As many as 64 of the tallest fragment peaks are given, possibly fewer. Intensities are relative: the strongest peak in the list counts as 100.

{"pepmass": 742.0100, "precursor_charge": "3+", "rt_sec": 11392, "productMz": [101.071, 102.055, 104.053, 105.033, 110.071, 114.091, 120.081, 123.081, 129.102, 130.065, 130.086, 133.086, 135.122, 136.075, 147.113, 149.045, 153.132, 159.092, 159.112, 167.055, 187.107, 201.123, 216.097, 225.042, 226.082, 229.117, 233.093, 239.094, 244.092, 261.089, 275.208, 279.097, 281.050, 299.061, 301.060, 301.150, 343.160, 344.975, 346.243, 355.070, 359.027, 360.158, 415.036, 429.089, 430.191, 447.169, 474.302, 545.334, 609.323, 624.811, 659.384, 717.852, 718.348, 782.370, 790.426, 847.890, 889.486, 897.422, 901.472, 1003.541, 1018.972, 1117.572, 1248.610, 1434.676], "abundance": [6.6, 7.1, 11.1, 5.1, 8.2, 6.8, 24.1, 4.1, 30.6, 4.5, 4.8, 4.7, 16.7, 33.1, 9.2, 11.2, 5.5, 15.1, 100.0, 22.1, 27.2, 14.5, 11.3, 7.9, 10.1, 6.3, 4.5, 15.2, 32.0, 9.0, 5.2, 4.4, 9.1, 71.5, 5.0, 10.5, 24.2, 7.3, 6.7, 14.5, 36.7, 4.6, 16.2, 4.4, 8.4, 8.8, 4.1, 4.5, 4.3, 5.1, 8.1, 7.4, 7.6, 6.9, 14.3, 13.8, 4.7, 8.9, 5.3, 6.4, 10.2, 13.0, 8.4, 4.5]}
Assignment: SVNEVMEWMNNVMNAQAKK isolated at M+1 (0.85) / SVN[Deamidated]EVMEWMNNVMNAQAKK (0.05)
The extra dalton could be deamidation or an isotope peak.
Chemical formula: C93H151N27O30S3
Monoisotopic mass: 2222.0282 Da
Bond coverage: 17 of 18
Taxon: Homo sapiens
Observed mass: 2223.008 Da (M+1 peak)
Labelled peaks under the best match:
101.07,immonium Q
102.06,immonium E
104.05,immonium M
129.10,y1-H2O
130.09,y1-NH3
147.11,y1
159.09,immonium W
159.11,a2
187.11,b2
275.21,y2
301.15,b3
343.16,int VNE
346.24,y3
360.16,int EVM
430.19,b4
447.17,int MEW
474.30,y4
545.33,y5
624.81,y11++
659.38,y6
717.85,y12++
718.35,y12++ M+1
782.37,y13++
790.43,y7
847.89,y14++
889.49,y8
897.42,y15++
1003.54,y9
1018.97,y17++
1117.57,y10
1248.61,y11
1434.68,y12

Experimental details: The sample was prepared from Homo sapiens. Proteolytic enzyme: trypsin. Tandem mass spectra were obtained by HCD.